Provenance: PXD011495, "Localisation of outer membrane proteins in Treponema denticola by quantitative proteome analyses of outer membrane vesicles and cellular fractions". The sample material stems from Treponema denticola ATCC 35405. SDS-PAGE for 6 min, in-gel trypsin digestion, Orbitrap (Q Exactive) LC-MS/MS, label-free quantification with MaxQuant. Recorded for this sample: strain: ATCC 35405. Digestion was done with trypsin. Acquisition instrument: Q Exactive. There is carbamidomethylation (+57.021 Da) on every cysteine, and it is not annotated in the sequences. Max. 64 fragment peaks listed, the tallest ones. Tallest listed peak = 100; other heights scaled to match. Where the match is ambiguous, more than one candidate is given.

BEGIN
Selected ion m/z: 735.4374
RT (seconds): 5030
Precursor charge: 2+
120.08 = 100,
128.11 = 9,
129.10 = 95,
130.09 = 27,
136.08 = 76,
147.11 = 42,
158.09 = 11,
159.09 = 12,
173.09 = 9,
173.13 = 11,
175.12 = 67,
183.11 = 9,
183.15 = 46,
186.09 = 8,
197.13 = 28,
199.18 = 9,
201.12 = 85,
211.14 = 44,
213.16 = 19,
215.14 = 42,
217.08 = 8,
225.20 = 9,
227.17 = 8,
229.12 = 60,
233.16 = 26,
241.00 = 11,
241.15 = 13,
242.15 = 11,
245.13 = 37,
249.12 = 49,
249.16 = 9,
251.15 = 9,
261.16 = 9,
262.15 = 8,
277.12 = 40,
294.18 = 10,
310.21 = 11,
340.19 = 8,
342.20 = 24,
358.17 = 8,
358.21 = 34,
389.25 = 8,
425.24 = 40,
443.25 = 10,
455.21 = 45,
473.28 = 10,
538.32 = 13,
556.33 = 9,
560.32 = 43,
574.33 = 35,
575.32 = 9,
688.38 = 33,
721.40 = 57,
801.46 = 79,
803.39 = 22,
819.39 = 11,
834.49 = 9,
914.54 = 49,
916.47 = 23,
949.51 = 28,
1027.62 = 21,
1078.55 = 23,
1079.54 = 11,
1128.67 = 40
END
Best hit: DIITLLIQGAGISR (high)
Theoretical neutral mass: 1468.8613 Da | Precursor error: -0.7 ppm | Intensity explained: 38% | Source protein: DbpA RNA binding domain protein (TDE_2592, Q73K25) | Position in protein: 117-130
Peak annotations:
y1-NH3: 158.09
y1: 175.12
int(GAG): 186.09
a2: 201.12
b2: 229.12
int(AGI): 242.15
y2-NH3: 245.13
y2: 262.15
b3: 342.20
y3-NH3: 358.21
b4-H2O: 425.24
b4: 443.25
b5-H2O: 538.32
b5: 556.33
y6: 560.32
y7: 688.38
y8: 801.46
y9: 914.54
y10: 1027.62
y11: 1128.67